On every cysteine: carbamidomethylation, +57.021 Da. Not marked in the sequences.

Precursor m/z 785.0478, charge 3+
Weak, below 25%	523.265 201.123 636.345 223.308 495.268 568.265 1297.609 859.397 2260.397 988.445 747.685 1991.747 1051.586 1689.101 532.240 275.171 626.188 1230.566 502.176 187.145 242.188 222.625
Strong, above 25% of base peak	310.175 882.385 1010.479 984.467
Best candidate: ISGQHIADYASSLKANEEEYK
Confidence: 99%
Other possibilities: none close
Monoisotopic mass: 2352.1234 Da
Share of listed intensity explained: 78%
Source protein: Large ribosomal subunit protein uL18 (rpl18p, A0A060HR24)
Residues: 138-158
Protein's organism: Nitrososphaera viennensis
Order taken from the database: I1-S2, G3-Q4, A7-A10, A15-E17, Y20-K21
Ion assignments: 201.12 = b2+, 242.19 = int LK, 310.18 = y2+, 495.27 = a5+, 502.18 = int NEEE, 523.27 = b5+, 568.27 = y4+, 636.35 = b6+, 859.40 = y15++, 882.39 = y7+, 984.47 = y17++, 1010.48 = y8+, 1230.57 = b12+, 1297.61 = y11+

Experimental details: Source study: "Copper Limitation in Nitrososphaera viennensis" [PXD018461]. Sample origin: Nitrososphaera viennensis EN76. Recorded for this sample: strain: EN76; material: cells; treatment: copper limitation (TETA chelator); time: 13 days; extract: TRIzol protein extract. Digestion was done with trypsin. Spectra were acquired on Q Exactive Plus. Peaks come from MaxQuant's processed lists, in which most multiply charged fragments are given as 1+.